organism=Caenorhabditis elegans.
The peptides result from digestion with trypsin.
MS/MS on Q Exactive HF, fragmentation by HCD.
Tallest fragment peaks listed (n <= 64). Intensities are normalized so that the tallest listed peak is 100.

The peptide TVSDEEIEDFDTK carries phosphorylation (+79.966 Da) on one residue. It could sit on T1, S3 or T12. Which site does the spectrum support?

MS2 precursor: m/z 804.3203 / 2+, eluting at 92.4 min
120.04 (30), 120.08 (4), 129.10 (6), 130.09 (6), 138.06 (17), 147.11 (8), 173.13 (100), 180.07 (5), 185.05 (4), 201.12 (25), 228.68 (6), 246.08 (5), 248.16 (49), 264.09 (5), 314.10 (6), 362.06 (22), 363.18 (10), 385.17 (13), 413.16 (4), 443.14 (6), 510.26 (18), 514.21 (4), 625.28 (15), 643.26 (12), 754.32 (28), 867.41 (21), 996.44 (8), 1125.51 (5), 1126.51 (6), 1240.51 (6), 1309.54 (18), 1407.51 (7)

What is seen for b2 at 201.12 and y11 at 1407.51 fits S3 and does not fit T1. The ions y2 at 248.16, y6 at 754.32 and y7 at 867.41 fit S3 and not T12. The peptide is TVS[Phospho]DEEIEDFDTK, with the modification on S3.

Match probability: 0.99
Fragment ions:
| m/z | ion |
|---|---|
| 147.11 | y1 |
| 248.16 | y2 |
| 363.18 | y3 |
| 510.26 | y4 |
| 625.28 | y5 |
| 754.32 | y6 |
| 867.41 | y7 |
| 996.44 | y8 |
| 1125.51 | y9 |
| 1240.51 | y10 |
| 1407.51 | y11 |
| 201.12 | b2 |
| 129.10 | y1-H2O |
| 130.09 | y1-NH3 |
| 1309.54 | y11-H3PO4 |
| 385.17 | b4-H3PO4 |
| 514.21 | b5-H3PO4 |
| 643.26 | b6-H3PO4 |
| 173.13 | a2 |
| 120.08 | immonium F |
| 1126.51 | y9 13C |